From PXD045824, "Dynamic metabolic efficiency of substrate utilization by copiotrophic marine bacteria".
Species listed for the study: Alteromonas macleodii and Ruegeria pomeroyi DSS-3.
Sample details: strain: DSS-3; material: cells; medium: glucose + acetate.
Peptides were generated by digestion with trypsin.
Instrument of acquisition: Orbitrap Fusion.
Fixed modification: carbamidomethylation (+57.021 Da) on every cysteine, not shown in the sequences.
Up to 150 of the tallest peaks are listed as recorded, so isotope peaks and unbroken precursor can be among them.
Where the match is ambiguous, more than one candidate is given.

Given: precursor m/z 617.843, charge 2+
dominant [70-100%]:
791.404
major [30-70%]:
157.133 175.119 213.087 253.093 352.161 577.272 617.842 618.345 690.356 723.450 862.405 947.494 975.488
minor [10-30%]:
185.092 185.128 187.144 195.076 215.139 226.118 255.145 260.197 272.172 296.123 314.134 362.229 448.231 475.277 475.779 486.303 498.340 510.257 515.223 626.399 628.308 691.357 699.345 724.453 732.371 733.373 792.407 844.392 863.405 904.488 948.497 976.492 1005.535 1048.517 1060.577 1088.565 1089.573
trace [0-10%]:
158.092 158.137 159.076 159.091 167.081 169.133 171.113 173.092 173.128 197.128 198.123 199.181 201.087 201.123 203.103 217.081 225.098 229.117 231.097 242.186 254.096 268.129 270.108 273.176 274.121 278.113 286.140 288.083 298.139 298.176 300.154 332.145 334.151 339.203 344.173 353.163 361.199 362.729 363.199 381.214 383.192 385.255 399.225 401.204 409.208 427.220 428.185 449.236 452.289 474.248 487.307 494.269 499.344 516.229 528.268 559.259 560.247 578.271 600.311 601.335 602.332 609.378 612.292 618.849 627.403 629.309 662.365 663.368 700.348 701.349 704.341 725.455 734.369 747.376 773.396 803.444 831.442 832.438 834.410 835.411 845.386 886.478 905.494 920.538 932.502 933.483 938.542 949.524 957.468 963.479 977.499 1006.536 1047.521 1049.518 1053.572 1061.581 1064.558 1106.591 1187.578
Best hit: GLDFRDASILK - near certain, 99%
Chemical formula: C55H91N15O17
Bond coverage: 6 of 10
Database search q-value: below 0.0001
Protein: Oligopeptide ABC transporter, periplasmic oligopeptide-binding protein (SPO0560, Q5LVY4)
Organism: Ruegeria pomeroyi
Matched peaks:
171.113 → b2
242.186 → y2-H2O
260.197 → y2
268.129 → b3-H2O
286.140 → b3
475.277 → y8^2
475.779 → y8^2 13C
617.842 → p^2
618.345 → p^2 13C
618.849 → p^2 13C2
704.341 → b6
834.410 → a8
835.411 → a8 13C
844.392 → b8-H2O
862.405 → b8
863.405 → b8 13C
947.494 → a9
948.497 → a9 13C
957.468 → b9-H2O
975.488 → b9
976.492 → b9 13C
977.499 → b9 13C2
1060.577 → a10
1061.581 → a10 13C
1064.558 → y9
1088.565 → b10
1089.573 → b10 13C
Probably co-isolated: AIDTVMDLTPR/2 at m/z 616.32, with y1 175.119, b2 185.128, y2 272.172, b3 300.154, b4 401.204, y4 486.303, y6 732.371, y7 831.442